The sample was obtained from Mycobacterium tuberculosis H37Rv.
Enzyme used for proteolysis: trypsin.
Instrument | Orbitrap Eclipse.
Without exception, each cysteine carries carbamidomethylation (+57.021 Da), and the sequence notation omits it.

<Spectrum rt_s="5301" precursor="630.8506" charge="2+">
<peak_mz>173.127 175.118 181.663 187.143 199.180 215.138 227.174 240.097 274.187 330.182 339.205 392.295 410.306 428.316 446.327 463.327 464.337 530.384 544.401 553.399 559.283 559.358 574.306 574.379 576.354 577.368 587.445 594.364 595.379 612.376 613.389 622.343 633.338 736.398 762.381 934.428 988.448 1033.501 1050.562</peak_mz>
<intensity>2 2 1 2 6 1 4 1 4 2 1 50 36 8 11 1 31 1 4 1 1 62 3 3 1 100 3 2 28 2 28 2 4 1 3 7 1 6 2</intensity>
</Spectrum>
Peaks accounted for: 175.118 [y1] | 574.306 [y11++] | 622.343 [prec-NH3++] | 736.398 [y6] | 1050.562 [y10]
Assignment: IPGSGIDYGLLR
Confidence: fairly confident
PTMs: none; Molecular formula: C57H93N15O17; Error: -0.6 ppm; Intensity explained: 2%; Organism: Mycobacterium tuberculosis; Precursor neutral mass: 1259.687 Da; Stretches of unproven order: G3-I6, D7-L11
Further peaks fit a co-eluting peptide: LLVGDEPFDVR (2+), giving 227.174 [b2] | 274.187 [y2] | 633.338 [y5] | 762.381 [y6] | 934.428 [y8] | 1033.501 [y9]